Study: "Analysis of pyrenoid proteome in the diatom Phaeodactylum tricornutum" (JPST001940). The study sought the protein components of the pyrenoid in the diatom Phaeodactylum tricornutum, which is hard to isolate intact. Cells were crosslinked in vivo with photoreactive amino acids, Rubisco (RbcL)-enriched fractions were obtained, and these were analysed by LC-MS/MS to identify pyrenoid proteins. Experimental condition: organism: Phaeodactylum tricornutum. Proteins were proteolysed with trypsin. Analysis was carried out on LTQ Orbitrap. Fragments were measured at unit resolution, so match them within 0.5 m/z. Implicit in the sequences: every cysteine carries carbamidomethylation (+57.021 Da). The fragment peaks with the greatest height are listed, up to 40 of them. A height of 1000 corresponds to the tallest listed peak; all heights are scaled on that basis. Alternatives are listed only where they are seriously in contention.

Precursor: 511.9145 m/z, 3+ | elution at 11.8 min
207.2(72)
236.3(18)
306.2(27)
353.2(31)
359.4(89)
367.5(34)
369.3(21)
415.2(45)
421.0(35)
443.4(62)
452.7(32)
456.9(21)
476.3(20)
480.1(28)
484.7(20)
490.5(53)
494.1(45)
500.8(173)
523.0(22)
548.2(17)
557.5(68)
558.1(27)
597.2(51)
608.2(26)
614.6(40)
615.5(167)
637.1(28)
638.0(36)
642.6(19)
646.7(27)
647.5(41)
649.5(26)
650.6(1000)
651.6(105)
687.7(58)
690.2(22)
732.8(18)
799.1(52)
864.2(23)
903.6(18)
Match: AYADIDGAPEERAR (confidence 90%)
PTMs: none; Calculated mass: 1532.7219 Da; Error: -0.2 ppm; Cleavages seen: 4 of 13; Measured neutral mass: 1532.722 Da; Stretches of unproven order: A1-Y2, D4-I5, G7-R14
Peaks accounted for: 650.6 (y12²⁺); 500.8 (y9²⁺); 207.2 (a2); 443.4 (y8²⁺); 306.2 (b3); 649.5 (b6)